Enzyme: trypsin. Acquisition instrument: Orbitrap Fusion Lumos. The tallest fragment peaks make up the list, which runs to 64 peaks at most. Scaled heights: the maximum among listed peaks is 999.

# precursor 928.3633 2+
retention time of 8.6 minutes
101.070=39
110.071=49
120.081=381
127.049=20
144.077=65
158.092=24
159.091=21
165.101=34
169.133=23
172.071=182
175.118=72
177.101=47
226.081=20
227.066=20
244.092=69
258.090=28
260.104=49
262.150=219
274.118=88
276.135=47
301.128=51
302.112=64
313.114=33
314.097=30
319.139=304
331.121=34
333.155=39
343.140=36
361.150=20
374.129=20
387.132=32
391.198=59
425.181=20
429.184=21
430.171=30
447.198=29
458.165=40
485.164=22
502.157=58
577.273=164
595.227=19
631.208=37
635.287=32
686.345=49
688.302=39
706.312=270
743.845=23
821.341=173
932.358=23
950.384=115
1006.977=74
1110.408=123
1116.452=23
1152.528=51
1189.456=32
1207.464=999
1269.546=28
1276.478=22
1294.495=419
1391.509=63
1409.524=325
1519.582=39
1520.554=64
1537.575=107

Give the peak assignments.
1207.464 → y9
1294.495 → y10
120.081 → F immonium
1409.524 → y11
319.139 → b3
706.312 → y5
262.150 → y2
172.071 → b2
821.341 → y6
577.273 → y4
1110.408 → y8
950.384 → y7
1537.575 → y12
175.118 → y1
244.092 → int QD
144.077 → a2
302.112 → b3-NH3
1520.554 → y12-NH3
1391.509 → y11-H2O
502.157 → int PC[Carbamidomethyl]ED
301.128 → b3-H2O
276.135 → int FQ
333.155 → int GFQ
1519.582 → y12-H2O
688.302 → y5-H2O
101.070 → Q immonium
331.121 → int QDS
313.114 → int QDS-H2O
1189.456 → y9-H2O
387.132 → int PC[Carbamidomethyl]E
430.171 → b4-NH3
447.198 → b4
258.090 → int PC[Carbamidomethyl]
158.092 → y1-NH3
1276.478 → y10-H2O
159.091 → W immonium
429.184 → b4-H2O
595.227 → y9-H2O²⁺

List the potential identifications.
NGFQDSPC[Carbamidomethyl]EDEWESR (confidence 99%)

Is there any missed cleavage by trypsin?
It has none.

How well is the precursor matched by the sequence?
Expected m/z 928.3630; deviation +0.3 ppm.

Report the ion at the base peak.
For m/z 1207.464, the assignment is y9: the last 9 residues (PCEDEWESR), charge 1+.

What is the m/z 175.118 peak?
The ion y1 gives the peak at m/z 175.118; it corresponds to the last residue (R), charge 1+.